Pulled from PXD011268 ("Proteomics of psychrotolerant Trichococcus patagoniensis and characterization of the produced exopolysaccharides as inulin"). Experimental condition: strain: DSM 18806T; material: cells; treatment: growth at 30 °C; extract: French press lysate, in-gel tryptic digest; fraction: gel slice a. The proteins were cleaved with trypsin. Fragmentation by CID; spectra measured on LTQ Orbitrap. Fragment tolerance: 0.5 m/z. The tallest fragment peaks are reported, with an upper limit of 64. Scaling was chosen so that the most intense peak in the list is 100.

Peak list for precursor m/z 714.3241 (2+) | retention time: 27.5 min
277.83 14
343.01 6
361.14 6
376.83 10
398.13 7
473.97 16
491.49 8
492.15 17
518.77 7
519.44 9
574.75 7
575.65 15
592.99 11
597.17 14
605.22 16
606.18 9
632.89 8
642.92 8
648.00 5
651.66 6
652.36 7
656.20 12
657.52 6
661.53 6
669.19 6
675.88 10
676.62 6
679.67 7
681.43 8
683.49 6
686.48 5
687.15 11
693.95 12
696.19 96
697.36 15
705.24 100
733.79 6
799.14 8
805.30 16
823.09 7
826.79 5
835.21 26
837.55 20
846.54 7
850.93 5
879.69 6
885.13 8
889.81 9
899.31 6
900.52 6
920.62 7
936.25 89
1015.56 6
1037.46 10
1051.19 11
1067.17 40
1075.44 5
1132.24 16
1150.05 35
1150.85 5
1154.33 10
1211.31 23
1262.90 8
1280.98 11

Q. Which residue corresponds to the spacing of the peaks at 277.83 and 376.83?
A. The two peaks differ by 99.00; this matches valine (V), residue mass 99.07.

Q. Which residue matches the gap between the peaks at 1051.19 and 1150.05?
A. Gap 98.86: valine (V), residue mass 99.07.

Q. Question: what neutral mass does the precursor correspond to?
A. From (m/z − 1.00728) × 2 we get 1426.634 Da.

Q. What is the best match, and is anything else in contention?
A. DTGSMTTEDLVMK 99%

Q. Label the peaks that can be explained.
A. {"277.83": "y2", "343.01": "b4-H2O", "376.83": "y3", "473.97": "b5-H2O", "492.15": "b5", "592.99": "b6", "597.17": "y11-H2O++", "605.22": "y5", "693.95": "b7", "705.24": "parent-H2O++", "823.09": "b8", "835.21": "y7", "936.25": "y8", "1051.19": "b10", "1067.17": "y9", "1132.24": "b11-H2O", "1150.05": "b11", "1154.33": "y10", "1211.31": "y11"}

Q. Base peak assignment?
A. m/z 705.24 is labelled parent-H2O++, which refers to the whole peptide after loss of water.

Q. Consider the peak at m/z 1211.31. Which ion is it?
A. The ion y11 accounts for m/z 1211.31: the last 11 residues (GSMTTEDLVMK), charge 1+.